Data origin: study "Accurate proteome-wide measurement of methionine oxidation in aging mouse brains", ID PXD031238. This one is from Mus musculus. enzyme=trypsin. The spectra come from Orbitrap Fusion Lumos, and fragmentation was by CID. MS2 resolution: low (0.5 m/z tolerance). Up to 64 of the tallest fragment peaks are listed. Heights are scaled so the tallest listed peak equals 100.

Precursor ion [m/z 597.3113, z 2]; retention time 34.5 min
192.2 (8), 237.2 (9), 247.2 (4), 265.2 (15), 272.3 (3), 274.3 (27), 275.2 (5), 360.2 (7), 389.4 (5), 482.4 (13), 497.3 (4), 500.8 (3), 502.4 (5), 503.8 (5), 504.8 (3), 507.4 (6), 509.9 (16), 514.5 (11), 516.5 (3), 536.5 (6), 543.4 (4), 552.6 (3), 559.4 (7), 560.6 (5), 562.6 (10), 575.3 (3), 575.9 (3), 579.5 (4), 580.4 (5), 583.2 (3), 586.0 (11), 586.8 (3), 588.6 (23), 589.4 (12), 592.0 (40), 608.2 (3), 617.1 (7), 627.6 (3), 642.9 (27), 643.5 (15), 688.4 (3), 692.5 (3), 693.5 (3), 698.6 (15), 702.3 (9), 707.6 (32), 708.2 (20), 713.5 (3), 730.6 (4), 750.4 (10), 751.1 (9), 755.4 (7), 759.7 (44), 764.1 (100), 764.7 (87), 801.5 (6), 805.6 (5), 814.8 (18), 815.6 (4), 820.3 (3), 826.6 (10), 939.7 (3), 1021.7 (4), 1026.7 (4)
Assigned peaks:
389.4: y4
575.3: b6-H2O
588.6: precursor-H2O^2
801.5: y8
1021.7: y10
Best hit: ATGYAEVINAGK (75%)
Measured neutral mass: 1192.608 Da